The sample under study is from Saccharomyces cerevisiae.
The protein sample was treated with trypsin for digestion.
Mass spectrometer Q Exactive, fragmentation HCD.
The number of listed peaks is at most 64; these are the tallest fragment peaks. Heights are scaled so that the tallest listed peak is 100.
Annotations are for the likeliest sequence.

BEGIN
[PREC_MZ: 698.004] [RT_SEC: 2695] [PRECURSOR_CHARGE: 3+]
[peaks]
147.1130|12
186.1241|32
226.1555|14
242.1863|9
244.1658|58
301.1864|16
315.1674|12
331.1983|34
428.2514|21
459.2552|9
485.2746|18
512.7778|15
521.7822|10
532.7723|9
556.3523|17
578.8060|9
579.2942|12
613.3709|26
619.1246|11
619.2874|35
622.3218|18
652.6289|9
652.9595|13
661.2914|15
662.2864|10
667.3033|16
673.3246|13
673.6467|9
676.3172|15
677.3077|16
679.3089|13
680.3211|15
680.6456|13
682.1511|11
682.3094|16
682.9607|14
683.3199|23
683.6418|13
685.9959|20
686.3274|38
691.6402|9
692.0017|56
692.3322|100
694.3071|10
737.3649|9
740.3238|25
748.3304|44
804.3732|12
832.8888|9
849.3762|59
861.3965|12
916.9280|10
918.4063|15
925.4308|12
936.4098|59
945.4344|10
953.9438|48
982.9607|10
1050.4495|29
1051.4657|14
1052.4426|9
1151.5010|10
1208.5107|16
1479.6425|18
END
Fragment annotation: y1 at 147.1130, y2-H2O at 226.1555, int. IK at 242.1863, y2 at 244.1658, y3 at 331.1983, int. GEIK at 428.2514, y4 at 459.2552, b4 at 485.2746, b10-H2O++ at 512.7778, b10++ at 521.7822, b11++ at 578.8060, b5 at 613.3709, y5 at 619.2874, b12++ at 622.3218, precursor-H2O+++ at 692.0017, precursor-NH3+++ at 692.3322, b14++ at 737.3649, y14++ at 740.3238, y6 at 748.3304, y15++ at 804.3732, y7 at 849.3762, y17-NH3++ at 916.9280, y8-H2O at 918.4063, y17++ at 925.4308, y8 at 936.4098, y18-NH3++ at 945.4344, y18++ at 953.9438, y9 at 1050.4495, y10 at 1151.5010, y11 at 1208.5107, y14 at 1479.6425
Putative IDs:
* K[+57.0215]GEIKPSSGTNSTEC[+57.0215]QSPK (0.50)
* [+57.0215]-KGEIKPSSGTNSTEC[+57.0215]QSPK (0.25)
Same sequence; the site is what is uncertain.